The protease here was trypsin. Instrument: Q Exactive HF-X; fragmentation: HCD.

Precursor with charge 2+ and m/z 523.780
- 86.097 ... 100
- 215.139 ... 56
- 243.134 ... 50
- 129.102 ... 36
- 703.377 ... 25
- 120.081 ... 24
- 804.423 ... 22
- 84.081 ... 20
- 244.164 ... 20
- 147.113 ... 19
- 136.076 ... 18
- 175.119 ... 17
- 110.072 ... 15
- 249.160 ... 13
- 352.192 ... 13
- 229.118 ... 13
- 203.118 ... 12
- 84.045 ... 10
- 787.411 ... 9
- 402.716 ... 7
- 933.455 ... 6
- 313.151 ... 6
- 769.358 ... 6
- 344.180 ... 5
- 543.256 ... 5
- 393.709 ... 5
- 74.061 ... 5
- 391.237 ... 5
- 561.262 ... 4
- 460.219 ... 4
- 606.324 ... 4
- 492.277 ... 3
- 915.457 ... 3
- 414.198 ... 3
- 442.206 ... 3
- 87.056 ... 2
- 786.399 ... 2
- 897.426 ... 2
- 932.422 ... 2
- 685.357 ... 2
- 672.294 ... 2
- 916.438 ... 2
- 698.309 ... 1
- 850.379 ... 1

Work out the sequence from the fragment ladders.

Since the precursor at m/z 523.780 has charge 2+, its neutral mass is 1045.545 Da.

The y-ion series, read from the C-terminus, with a start of 19.018 (water plus a proton):
y1 147.113: +128.095 = K
y2 244.164: +97.051 = P
y3 391.237: +147.073 = F
y4 492.277: +101.040 = T
y5 606.324: +114.047 = N
y6 703.377: +97.053 = P
y7 804.423: +101.046 = T
Gap between the last y ion and the whole peptide (MH+): 242.13 = a gap that may be E + L/I, or K + N (this step gives no order)

Beginning at a proton (1.007), read the b ions from the N-terminus:
b2 243.134: +242.127 = a gap that may be E + L/I, or K + N (this step gives no order)
b3 344.180: +101.046 = T

Putting the steps together: (242.127 Da)TPNTFPK. This is not a full sequence.

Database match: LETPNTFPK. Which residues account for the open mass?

The gap of 242.127 is LE, calculated 242.127.
Peptide mass: 1045.544 Da (calculated).

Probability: 99%
Explained peaks:
mz,ion
74.06,Imm-T
84.05,Imm-E-H2O
84.08,Imm-K-NH3
86.10,Imm-L/I
87.06,Imm-N
120.08,Imm-F
129.10,y1-H2O
147.11,y1
215.14,a2
243.13,b2
244.16,y2
313.15,internal-TPN
344.18,b3
352.19,y6++
391.24,y3
393.71,y7-H2O++
402.72,y7++
414.20,internal-TPNT
460.22,internal-PNTF
492.28,y4
606.32,y5
703.38,y6
804.42,y7
915.46,y8-H2O
916.44,y8-NH3